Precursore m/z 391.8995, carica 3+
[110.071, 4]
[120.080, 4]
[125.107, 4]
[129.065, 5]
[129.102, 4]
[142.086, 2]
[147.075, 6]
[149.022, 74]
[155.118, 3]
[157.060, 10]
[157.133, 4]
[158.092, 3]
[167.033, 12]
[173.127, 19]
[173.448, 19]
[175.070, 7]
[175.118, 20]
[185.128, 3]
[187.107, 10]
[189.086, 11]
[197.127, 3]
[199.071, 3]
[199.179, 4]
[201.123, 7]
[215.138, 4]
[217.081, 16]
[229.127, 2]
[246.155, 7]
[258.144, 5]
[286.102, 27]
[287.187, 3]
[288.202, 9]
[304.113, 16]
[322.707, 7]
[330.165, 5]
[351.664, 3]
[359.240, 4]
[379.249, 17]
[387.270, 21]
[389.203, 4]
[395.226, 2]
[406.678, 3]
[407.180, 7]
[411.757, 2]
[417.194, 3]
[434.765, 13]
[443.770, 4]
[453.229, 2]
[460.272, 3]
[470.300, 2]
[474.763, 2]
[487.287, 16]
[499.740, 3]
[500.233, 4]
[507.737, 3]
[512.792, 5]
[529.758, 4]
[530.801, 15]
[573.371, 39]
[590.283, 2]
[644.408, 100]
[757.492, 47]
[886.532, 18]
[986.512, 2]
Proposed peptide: LSSEIAK(cm)VLR, likely
Observed mass: 1172.677 Da
Peak annotations:
| m/z | ion |
|---|---|
| 175.118 | y1 |
| 288.202 | y2 |
| 387.270 | y3 |
| 573.371 | y4 |
| 287.187 | y4(2+) |
| 644.408 | y5 |
| 322.707 | y5(2+) |
| 757.492 | y6 |
| 379.249 | y6(2+) |
| 886.532 | y7 |
| 443.770 | y7(2+) |
| 487.287 | y8(2+) |
| 530.801 | y9(2+) |
| 201.123 | b2 |
| 417.194 | b4 |
| 158.092 | y1-NH3 |
| 434.765 | y7-H2O(2+) |
| 173.127 | a2 |
| 389.203 | a4 |
| 147.075 | SS-CO internal |
| 157.060 | SS-H2O internal |
| 157.133 | IA-CO internal |
| 175.070 | SS internal |
| 185.128 | IA internal |
| 189.086 | SE-CO internal |
| 199.071 | SE-H2O internal |
| 217.081 | SE internal |
| 258.144 | AK(cm) internal |
| 286.102 | SSE-H2O internal |
| 304.113 | SSE internal |
| 330.165 | SEI internal |

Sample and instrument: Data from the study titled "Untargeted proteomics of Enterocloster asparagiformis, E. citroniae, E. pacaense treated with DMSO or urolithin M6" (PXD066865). Sample conditions: material: cell lysate; treatment: vehicle (DMSO); time: 4 h. Protein cleavage by trypsin. Note that the instrument was Orbitrap Fusion.